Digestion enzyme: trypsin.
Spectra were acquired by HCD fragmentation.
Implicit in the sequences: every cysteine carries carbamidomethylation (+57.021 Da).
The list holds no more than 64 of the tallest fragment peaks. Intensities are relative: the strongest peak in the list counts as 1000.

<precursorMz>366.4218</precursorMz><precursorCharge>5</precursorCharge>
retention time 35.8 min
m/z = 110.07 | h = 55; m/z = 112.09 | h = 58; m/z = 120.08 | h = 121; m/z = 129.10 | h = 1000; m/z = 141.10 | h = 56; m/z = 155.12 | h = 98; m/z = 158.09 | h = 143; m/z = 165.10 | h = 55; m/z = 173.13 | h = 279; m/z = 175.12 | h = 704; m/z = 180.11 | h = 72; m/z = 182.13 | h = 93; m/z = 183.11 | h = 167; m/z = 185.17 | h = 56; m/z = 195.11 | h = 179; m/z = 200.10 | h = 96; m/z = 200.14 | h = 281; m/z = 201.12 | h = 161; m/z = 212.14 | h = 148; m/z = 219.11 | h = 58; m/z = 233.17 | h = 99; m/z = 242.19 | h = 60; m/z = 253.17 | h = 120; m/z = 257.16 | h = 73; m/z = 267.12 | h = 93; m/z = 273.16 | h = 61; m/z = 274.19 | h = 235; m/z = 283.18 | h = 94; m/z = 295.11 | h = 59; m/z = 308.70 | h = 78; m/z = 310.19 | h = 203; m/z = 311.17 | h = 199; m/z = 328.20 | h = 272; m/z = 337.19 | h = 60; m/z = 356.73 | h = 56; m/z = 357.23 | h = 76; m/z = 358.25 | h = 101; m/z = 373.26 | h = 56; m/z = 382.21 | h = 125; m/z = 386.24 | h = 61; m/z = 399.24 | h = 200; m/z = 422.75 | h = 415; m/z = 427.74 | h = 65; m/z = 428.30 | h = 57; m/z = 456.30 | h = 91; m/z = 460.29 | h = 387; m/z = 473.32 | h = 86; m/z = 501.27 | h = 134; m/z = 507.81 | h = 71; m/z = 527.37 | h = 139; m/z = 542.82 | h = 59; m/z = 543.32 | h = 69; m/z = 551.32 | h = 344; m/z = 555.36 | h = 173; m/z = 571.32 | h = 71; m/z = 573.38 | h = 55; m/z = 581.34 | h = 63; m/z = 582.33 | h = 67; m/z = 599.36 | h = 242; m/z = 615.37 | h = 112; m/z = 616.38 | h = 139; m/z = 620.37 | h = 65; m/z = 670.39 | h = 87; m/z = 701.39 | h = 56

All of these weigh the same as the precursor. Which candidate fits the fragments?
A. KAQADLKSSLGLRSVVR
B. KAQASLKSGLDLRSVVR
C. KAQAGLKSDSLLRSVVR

Option B, KAQASLKSGLDLRSVVR. For the b and y ions, the match counts are 9 for A, 13 for B and 9 for C.

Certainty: high
Peak identities: 175.12 is y1+ +R | 274.19 is y2+ +V | 373.26 is y3+ +V | 460.29 is y4+ +S | 308.70 is y5++ +R | 422.75 is y7++ +DL | 507.81 is y9++ +GL | 551.32 is y10++ +S | 615.37 is y11++ +K | 200.14 is b2+ +KA | 328.20 is b3+ +Q | 399.24 is b4+ +A | 599.36 is b6+ +SL | 158.09 is y1-NH3+ | 257.16 is y2-NH3+ | 356.73 is y6-NH3++ | 182.13 is b2-H2O+ | 183.11 is b2-NH3+ | 310.19 is b3-H2O+ | 311.17 is b3-NH3+ | 382.21 is b4-NH3+ | 581.34 is b6-H2O+ | 582.33 is b6-NH3+ | 427.74 is b9-NH3++ | 173.13 is internal-SL-CO | 200.10 is internal-AQ | 201.12 is internal-SL | 242.19 is internal-LK | 273.16 is internal-KSG | 357.23 is internal-LRS | 386.24 is internal-LKSG | 456.30 is internal-LRSV | 112.09 is Imm-R-NH3